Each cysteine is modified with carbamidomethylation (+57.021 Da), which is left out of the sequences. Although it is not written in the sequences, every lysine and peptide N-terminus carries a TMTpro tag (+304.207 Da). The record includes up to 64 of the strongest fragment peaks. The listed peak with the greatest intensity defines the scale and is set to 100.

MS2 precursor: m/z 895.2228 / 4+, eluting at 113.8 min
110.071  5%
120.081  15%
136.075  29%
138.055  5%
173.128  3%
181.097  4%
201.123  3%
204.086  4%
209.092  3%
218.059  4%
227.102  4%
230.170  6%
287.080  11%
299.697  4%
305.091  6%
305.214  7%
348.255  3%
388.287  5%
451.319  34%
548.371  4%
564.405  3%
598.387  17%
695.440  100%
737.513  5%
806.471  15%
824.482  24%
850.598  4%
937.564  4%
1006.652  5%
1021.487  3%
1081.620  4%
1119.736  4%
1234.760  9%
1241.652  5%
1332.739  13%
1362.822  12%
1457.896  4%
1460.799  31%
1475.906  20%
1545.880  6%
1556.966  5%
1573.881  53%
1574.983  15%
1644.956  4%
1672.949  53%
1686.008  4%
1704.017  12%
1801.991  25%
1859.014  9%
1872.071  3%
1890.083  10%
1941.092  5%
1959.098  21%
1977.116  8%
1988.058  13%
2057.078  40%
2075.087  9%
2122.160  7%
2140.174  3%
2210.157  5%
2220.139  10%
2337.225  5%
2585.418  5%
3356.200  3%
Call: KISS[Phospho]LDQLVEGESYVCGSIEPFK
Reliability: 50%
Could also be: KIS[Phospho]SLDQLVEGESYVCGSIEPFK (50%)
These differ only in where the modification sits.
Measured neutral mass: 3576.862 Da
Interpreted peaks for the leading candidate: 120.081 (imm(F)); 136.075 (imm(Y)); 173.128 (internal IS-CO); 201.123 (internal IS); 209.092 (internal EP-H2O); 218.059 (internal CG); 227.102 (internal EP); 287.080 (internal CGS-H2O); 299.697 (y2++); 305.091 (internal CGS); 305.214 (cleaved tag); 451.319 (y1); 598.387 (y2); 695.440 (y3); 737.513 (b1); 806.471 (y4-H2O); 824.482 (y4); 850.598 (b2); 937.564 (y5); 1006.652 (b4-H3PO4); 1081.620 (y7); 1119.736 (b5-H3PO4); 1234.760 (b6-H3PO4); 1241.652 (y8); 1332.739 (b6); 1362.822 (b7-H3PO4); 1460.799 (b7); 1475.906 (b8-H3PO4); 1545.880 (a8); 1573.881 (b8); 1574.983 (b9-H3PO4); 1644.956 (a9); 1672.949 (b9); 1704.017 (b10-H3PO4); 1801.991 (b10); 1859.014 (b11); 1890.083 (b12-H3PO4); 1977.116 (b13-H3PO4); 1988.058 (b12); 2057.078 (b13-H2O); 2075.087 (b13); 2140.174 (b14-H3PO4); 2220.139 (b14-H2O); 2337.225 (b15)

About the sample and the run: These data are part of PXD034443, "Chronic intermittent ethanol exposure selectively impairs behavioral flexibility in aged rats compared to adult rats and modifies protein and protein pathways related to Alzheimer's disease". The material is from Rattus norvegicus. Conditions of this sample: material: hippocampus; time: aged (70 weeks old at start); extract: phosphopeptide enrichment; tmt mix: ethanol gavage and water gavage rats; fraction: 4. Proteins were digested with trypsin. Mass spectrometer: Q Exactive HF.